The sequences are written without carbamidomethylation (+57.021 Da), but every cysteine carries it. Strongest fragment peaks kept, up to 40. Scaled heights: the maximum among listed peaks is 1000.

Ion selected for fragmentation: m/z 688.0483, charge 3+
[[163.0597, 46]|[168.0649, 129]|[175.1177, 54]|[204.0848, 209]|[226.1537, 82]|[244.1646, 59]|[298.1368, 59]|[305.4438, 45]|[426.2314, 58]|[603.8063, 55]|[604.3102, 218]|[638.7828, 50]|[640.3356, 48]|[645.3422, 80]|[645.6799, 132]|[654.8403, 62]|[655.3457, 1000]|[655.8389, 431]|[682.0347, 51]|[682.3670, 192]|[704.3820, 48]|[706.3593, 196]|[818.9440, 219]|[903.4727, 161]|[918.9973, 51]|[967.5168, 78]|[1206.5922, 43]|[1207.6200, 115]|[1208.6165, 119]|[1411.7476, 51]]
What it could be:
- KPAEPKPSTSQQKPVQSPK - 0.90
Modified residues: none
Formula: C90H152N26O29
Precursor mass error: +0.6 ppm
Cleavages seen: 7 of 18
From protein: Death-inducer obliterator 1 (100679883, A0A7M7H910)
Species: Nasonia vitripennis
Order not shown by the fragments: A3-E4, P5-K6, P7-Q12, P14-S17, P18-K19
Assigned peaks: 226.1537: b2, 244.1646: y2, 298.1368: int. PAE, 426.2314: b4, 640.3356: b12++, 645.3422: y18+++, 645.6799: y18+++ iso1, 682.0347: precursor-H2O+++, 682.3670: precursor-NH3+++, 704.3820: b13++, 818.9440: y15++, 918.9973: y17++, 967.5168: y18++, 1411.7476: y13

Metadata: organism=Nasonia vitripennis. Digest: trypsin. Source instrument: Q Exactive HF.